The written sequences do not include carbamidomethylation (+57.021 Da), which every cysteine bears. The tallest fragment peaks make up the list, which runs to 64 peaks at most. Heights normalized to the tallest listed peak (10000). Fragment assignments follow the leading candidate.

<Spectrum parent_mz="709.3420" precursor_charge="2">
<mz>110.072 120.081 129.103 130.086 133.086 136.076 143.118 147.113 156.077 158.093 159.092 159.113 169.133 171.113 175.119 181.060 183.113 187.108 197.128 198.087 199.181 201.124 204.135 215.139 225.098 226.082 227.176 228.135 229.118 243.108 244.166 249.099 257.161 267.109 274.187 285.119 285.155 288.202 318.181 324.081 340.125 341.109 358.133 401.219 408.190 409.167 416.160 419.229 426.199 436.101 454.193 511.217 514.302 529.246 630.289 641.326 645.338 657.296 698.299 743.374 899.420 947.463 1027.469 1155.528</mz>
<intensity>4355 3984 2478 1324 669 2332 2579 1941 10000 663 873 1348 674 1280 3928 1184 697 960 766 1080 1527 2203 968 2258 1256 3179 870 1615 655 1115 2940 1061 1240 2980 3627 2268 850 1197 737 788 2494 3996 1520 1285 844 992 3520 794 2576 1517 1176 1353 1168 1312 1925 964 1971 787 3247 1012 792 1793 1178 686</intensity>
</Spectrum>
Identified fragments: 156.077 y1+ | 285.119 y2+ | 416.160 y3+ | 529.246 y4+ | 630.289 y5+ | 743.374 y6+ | 947.463 y8+ | 243.108 b2+ | 358.133 b3+ | 267.109 y2-H2O+ | 225.098 b2-H2O+ | 226.082 b2-NH3+ | 340.125 b3-H2O+ | 341.109 b3-NH3+ | 454.193 b4-NH3+ | 511.217 b5-NH3+ | 657.296 b6-H2O+ | 143.118 internal IG-CO | 171.113 internal IG | 197.128 internal LT-H2O | 201.124 internal DI-CO | 215.139 internal LT | 229.118 internal DI | 318.181 internal IGF | 419.229 internal GFLT | 110.072 imm(H) | 120.081 imm(F)
Peptide call: QNDIGFLTIMEH
Match confidence: high, 99%
Monoisotopic mass: 1416.6708 Da
Mass error: -0.9 ppm
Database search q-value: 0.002
Precursor neutral mass: 1416.669 Da

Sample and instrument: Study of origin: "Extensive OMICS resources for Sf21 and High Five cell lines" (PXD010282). Species in the dataset: Spodoptera frugiperda and Trichoplusia ni. The sample: strain: Sf21; material: cells; extract: tryptic peptides, high pH reversed-phase prefractionated; method: MaxQuant Andromeda peak list, HCD FTMS. Digested with trypsin. The software merged each recognised isotope cluster into one peak at charge 1.